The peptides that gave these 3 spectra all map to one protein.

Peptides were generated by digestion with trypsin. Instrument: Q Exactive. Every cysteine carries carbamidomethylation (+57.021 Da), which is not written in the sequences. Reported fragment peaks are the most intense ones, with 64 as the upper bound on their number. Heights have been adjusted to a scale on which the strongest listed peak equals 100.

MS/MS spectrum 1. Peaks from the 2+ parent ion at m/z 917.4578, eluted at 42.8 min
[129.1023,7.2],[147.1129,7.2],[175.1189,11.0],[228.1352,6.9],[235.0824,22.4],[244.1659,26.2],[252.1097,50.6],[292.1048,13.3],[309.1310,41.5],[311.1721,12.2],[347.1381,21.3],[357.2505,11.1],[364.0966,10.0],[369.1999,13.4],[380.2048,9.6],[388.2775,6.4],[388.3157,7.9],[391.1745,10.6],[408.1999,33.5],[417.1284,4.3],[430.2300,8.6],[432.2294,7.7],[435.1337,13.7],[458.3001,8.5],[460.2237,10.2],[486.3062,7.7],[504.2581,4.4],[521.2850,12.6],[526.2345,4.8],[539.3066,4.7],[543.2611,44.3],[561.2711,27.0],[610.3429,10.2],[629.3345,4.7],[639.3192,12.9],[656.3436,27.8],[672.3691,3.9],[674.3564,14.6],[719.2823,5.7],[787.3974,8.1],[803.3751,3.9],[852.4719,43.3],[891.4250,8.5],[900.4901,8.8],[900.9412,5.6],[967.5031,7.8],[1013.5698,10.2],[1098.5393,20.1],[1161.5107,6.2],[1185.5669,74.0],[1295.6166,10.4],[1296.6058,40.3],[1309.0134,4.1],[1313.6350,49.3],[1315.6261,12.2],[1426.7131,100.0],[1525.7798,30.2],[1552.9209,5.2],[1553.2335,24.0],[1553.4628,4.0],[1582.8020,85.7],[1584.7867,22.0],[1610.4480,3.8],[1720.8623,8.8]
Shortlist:
1. NHGVIQSMDEIAAVGHR	99%
Interpreted peaks: y1 (175.12) | internal-AVG (228.14) | b2-NH3 (235.08) | b2 (252.11) | b3-NH3 (292.10) | b3 (309.13) | internal-QSM (347.14) | y3 (369.20) | a4 (380.20) | b4-NH3 (391.17) | b4 (408.20) | internal-IQSM (460.22) | b5-NH3 (504.26) | b5 (521.29) | y5 (539.31) | y6 (610.34) | y8 (852.47) | y9 (967.50) | y10 (1098.54) | y11 (1185.57) | b12 (1295.62) | y12-NH3 (1296.61) | y12 (1313.64) | y13 (1426.71) | y14 (1525.78) | y15 (1582.80)

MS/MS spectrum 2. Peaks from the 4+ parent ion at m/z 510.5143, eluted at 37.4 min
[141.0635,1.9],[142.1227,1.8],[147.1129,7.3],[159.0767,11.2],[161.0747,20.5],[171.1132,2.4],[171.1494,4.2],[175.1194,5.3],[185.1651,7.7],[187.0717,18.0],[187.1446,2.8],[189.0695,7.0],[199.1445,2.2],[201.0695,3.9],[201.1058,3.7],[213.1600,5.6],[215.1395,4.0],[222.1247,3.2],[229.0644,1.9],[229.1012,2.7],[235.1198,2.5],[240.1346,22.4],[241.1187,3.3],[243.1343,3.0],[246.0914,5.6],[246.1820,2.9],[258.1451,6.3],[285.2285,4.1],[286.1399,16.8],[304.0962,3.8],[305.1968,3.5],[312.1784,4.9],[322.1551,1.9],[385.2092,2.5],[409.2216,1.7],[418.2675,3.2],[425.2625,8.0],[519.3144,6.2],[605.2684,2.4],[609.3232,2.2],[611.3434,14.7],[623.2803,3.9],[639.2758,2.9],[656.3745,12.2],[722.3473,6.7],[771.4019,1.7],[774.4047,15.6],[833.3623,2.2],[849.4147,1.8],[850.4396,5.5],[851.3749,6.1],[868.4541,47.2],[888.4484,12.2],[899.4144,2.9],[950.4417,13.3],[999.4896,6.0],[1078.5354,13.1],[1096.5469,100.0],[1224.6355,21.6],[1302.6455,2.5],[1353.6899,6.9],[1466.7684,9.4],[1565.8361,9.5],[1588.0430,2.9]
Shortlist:
1. GMDAVVIEKPMPDHTTAVK	99%
Interpreted peaks: y1 (147.11) | internal-DA-CO (159.08) | a2 (161.07) | internal-AV (171.11) | internal-VV-CO (171.15) | internal-VI-CO (185.17) | internal-DA (187.07) | b2 (189.07) | internal-VV (199.14) | internal-PM-CO (201.11) | internal-VI (213.16) | internal-IE-CO (215.14) | internal-PM (229.10) | internal-EK-H2O (240.13) | internal-IE (243.13) | y2 (246.18) | internal-EK (258.15) | internal-DAV (286.14) | b3 (304.10) | internal-DAVV (385.21) | y4 (418.27) | y5 (519.31) | internal-PDHTTA (623.28) | y6 (656.37) | y7 (771.40) | y8-H2O (850.44) | y8 (868.45) | y9 (999.49) | y10-H2O (1078.54) | y10 (1096.55) | y11 (1224.64) | y12 (1353.69) | y13 (1466.77) | y14 (1565.84)

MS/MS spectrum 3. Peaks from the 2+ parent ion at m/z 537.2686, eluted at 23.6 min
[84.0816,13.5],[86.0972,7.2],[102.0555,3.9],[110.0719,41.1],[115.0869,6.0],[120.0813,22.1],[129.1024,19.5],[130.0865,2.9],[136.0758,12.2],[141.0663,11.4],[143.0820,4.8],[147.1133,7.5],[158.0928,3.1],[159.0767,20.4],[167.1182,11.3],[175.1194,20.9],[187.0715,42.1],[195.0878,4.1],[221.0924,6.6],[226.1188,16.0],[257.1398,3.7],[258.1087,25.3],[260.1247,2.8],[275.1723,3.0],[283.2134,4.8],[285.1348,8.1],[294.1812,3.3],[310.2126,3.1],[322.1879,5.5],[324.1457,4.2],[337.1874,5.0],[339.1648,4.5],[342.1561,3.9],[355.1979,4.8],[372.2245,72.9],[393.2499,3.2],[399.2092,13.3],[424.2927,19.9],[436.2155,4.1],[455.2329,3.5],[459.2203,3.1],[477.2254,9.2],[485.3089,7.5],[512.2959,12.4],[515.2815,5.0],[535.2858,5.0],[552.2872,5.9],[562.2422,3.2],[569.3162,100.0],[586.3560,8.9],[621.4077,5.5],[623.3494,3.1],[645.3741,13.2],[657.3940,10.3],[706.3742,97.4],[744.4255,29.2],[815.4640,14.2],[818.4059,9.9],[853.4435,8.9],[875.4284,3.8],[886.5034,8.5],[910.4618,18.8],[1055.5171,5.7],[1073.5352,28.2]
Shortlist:
1. YGFHGISHR	99%
Interpreted peaks: L/I immonium (86.10) | H immonium (110.07) | F immonium (120.08) | Y immonium (136.08) | y1-NH3 (158.09) | y1 (175.12) | internal-HG (195.09) | b2 (221.09) | internal-FH-CO (257.14) | internal-FH (285.13) | internal-GFH (342.16) | y3 (399.21) | y4 (512.30) | y5-NH3 (552.29) | b5 (562.24) | y5 (569.32) | y6 (706.37) | y7 (853.44) | y8 (910.46) | prec (1073.54)
Probably co-isolated: GEAASATLPQK (2+), giving y1 (147.11) | b2 (187.07) | b3 (258.11) | y2 (275.17) | y3 (372.22) | y4 (485.31) | y5 (586.36) | y6 (657.39) | y7 (744.43) | y8 (815.46) | y9 (886.50)

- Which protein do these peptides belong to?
  Acetate kinase (ackA, A0A0B7H073, Treponema phagedenis).

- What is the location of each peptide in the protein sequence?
  GMDAVVIEKPMPDHTTAVK (47-65), NHGVIQSMDEIAAVGHR (75-91), YGFHGISHR (177-185).

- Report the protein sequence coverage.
  Of 396 residues, they cover 45 (11%).